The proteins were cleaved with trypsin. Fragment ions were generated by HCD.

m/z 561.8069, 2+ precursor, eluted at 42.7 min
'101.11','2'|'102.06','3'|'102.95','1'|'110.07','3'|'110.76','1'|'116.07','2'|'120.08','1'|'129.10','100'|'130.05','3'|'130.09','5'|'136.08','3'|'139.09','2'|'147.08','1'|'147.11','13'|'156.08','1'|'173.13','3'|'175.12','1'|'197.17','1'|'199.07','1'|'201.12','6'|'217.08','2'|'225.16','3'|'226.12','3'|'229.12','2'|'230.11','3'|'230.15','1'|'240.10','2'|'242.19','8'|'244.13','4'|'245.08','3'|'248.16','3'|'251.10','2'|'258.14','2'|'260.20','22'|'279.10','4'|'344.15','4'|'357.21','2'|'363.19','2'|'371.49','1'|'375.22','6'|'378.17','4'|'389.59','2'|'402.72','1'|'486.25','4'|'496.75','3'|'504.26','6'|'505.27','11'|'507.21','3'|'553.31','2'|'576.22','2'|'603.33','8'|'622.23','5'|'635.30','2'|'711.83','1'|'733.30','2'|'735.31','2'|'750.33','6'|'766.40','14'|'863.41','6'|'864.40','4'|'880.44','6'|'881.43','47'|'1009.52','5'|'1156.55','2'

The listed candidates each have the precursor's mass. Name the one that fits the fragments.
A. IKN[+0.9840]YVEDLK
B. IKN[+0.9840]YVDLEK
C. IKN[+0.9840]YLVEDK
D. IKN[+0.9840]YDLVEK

A, i.e. IKN[+0.9840]YVEDLK.

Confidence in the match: 0.99
Peaks accounted for: imm(K) 101.11, imm(E) 102.06, y1-H2O 129.10, y1-NH3 130.09, imm(Y) 136.08, y1 147.11, internal-VE-CO 201.12, internal-ED-CO 217.08, b2-NH3 225.16, internal-VE 229.12, b2 242.19, internal-KN[+0.9840] 244.13, internal-ED 245.08, internal-N[+0.9840]Y-CO 251.10, y2 260.20, internal-N[+0.9840]Y 279.10, internal-VED 344.15, b3 357.21, y3 375.22, internal-N[+0.9840]YV 378.17, y4-H2O 486.25, y8-NH3^2+ 496.75, y4 504.26, y8^2+ 505.27, internal-N[+0.9840]YVE 507.21, y5 603.33, y6 766.40, b7 863.41, y7-NH3 864.40, y7 881.43, y8 1009.52